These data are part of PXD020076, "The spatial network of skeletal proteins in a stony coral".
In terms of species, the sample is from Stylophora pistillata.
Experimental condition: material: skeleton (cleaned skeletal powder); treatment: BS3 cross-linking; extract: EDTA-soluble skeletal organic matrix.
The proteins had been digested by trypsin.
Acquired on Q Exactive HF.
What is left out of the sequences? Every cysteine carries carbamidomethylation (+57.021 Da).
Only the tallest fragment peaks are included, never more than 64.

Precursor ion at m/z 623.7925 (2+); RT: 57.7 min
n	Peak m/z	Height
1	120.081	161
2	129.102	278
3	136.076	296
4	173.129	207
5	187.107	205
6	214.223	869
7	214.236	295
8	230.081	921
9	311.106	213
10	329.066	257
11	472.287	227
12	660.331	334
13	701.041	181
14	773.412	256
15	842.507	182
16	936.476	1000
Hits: {"YM[Oxidation]YIETSAPR": "90%"}
Mods: oxidation on M2
Formula: C55H83N13O18S
Backbone bonds with an ion: 3 of 9
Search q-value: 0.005
Precursor neutral mass: 1245.570 Da
Peak identities:
660.331  y6
773.412  y7
936.476  y8
311.106  b2
136.076  imm Y